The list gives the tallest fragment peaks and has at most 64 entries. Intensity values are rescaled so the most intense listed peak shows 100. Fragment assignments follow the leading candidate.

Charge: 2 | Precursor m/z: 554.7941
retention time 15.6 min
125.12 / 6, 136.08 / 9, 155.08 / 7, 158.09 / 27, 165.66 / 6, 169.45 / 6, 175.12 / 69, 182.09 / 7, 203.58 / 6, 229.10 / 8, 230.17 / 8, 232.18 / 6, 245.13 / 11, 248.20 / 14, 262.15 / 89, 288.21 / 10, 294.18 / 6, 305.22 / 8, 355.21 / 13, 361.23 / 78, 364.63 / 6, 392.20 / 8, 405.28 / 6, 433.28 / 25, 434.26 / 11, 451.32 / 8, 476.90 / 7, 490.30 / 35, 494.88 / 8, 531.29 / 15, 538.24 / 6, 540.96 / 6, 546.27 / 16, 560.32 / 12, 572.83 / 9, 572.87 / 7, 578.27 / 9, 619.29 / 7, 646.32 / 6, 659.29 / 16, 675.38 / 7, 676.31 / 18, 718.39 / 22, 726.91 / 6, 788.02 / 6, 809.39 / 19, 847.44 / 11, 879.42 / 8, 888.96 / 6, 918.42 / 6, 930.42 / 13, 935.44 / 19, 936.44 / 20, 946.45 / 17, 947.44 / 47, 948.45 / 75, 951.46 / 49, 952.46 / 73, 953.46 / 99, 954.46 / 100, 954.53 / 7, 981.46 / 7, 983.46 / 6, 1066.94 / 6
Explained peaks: y(1) = 175.12, y(2) = 262.15, y(5) = 619.29, y(6) = 676.31, b(1) = 433.28, b(2) = 490.30, b(4) = 718.39, b(5) = 847.44, y(1)-NH3 = 158.09, y(2)-NH3 = 245.13, y(6)-NH3 = 659.29, a(1) = 405.28, cleaved tag = 305.22
Peptide call: (tmtpro)-QGPMESR, 0.99
Precursor mass error: +6.2 ppm
Intensity explained: 27%
Bonds covered: 5 of 6
Neutral mass: 1107.574 Da
Order not shown by the fragments: P3-M4

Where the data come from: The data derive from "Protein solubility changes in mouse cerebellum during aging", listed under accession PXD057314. organism=Mus musculus. Sample details: run type: fraction series; material: cerebellum; fraction: 42. Enzyme: trypsin. These are HCD spectra acquired on Orbitrap Exploris 480.